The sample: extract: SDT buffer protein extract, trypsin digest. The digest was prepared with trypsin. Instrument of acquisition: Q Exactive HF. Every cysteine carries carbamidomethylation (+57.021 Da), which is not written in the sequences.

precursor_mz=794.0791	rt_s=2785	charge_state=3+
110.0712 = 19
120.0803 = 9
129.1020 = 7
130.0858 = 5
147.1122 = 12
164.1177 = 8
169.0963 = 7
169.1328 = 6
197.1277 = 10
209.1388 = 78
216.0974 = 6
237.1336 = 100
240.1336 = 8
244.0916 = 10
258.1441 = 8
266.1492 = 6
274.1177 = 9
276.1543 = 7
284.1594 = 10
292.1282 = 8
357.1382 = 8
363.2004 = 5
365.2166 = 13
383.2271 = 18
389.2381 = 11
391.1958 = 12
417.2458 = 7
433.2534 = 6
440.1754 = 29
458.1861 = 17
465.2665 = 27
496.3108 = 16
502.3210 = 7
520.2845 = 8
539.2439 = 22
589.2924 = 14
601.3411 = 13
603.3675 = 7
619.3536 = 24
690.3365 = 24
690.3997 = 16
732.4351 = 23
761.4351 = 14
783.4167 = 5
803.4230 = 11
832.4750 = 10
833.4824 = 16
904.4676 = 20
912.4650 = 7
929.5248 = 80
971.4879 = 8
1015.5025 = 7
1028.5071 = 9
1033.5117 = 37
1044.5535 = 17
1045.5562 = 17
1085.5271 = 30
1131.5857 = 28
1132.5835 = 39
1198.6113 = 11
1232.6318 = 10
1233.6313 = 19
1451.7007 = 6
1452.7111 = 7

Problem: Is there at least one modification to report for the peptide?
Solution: No, nothing to report.

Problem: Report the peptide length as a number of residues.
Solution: The peptide has 23 residues.

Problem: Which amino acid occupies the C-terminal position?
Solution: Lysine (K).

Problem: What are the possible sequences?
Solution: HVPVSVITSNNTSDPAASTLLEK (probable, 90%)

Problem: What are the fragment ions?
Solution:
| m/z | ion |
|---|---|
| 237.1336 | b(2) |
| 929.5248 | y(9) |
| 209.1388 | a(2) |
| 1132.5835 | y(11) iso1 |
| 1131.5857 | y(11) |
| 465.2665 | y(9)^2 |
| 619.3536 | b(6) |
| 732.4351 | b(7) |
| 110.0712 | Imm-H |
| 383.2271 | VPVS internal |
| 1045.5562 | y(10) iso1 |
| 1044.5535 | y(10) |
| 496.3108 | PVSVI internal |
| 690.3997 | y(6) |
| 833.4824 | b(8) |
| 761.4351 | y(7) |
| 601.3411 | b(6)-H2O |
| 147.1122 | y(1) |
| 389.2381 | y(3) |
| 832.4750 | y(8) |
| 1232.6318 | y(12) |
| 197.1277 | VP internal |
| 284.1594 | PVS internal |
| 520.2845 | b(5) |
| 258.1441 | y(2)-H2O |
| 240.1336 | PAA internal |
| 502.3210 | y(4) |
| 603.3675 | y(5) |
| 417.2458 | b(8)^2 |
| 129.1020 | y(1)-H2O |
| 276.1543 | y(2) |
| 1452.7111 | b(14) iso1 |
| 169.0963 | PA internal |
| 216.0974 | NT internal |
| 169.1328 | VP-CO internal |
| 1451.7007 | b(14) |
| 266.1492 | PVS-H2O internal |
| 433.2534 | b(4) |
| 130.0858 | y(1)-NH3 |

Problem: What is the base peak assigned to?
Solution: The peak at m/z 237.1336 comes from b(2), that is, the first 2 residues (HV), charge 1+.

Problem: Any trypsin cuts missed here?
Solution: None.

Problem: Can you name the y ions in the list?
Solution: y1, y2, y3, y4, y5, y6, y7, y8, y9, y10, y11 and y12.